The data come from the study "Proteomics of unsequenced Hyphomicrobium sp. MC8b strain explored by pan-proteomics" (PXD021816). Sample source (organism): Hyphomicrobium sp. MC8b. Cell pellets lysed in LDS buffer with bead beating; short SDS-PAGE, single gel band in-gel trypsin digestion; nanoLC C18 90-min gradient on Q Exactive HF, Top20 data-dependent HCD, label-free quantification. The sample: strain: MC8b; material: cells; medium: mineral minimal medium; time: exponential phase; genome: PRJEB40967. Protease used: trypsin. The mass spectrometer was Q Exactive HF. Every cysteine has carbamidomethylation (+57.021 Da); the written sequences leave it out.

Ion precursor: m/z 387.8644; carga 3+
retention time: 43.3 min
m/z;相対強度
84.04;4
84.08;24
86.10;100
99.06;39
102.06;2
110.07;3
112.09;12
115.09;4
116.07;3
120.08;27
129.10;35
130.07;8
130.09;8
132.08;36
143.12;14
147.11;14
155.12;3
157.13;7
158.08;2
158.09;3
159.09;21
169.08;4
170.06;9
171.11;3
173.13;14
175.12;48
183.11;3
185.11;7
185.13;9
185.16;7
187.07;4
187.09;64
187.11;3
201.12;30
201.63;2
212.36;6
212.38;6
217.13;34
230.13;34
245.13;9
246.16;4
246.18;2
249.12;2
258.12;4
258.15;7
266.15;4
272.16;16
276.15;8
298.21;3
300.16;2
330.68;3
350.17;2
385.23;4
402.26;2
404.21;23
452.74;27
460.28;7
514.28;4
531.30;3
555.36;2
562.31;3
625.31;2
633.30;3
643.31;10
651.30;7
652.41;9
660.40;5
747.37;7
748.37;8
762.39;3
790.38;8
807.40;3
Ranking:
1) AWPFEEARR [near certain]
Chemical formula: C53H76N16O14
Monoisotopic mass: 1160.5727 Da
Share of listed intensity explained: 29%
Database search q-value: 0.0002
Neutral mass: 1160.571 Da
Order not fixed by the main ion series: A1-W2, A7-R8
Peak annotations: immonium E-H2O 84.04 | immonium E 102.06 | immonium R-NH3 112.09 | immonium F 120.08 | y1-NH3 158.09 | immonium W 159.09 | y1 175.12 | y3²⁺ 201.63 | a2 230.13 | b2 258.12 | y4²⁺ 266.15 | y5²⁺ 330.68 | y3-NH3 385.23 | y3 402.26 | y6²⁺ 404.21 | y7²⁺ 452.74 | y4-NH3 514.28 | y4 531.30 | y5-NH3 643.31 | y6-NH3 790.38 | y6 807.40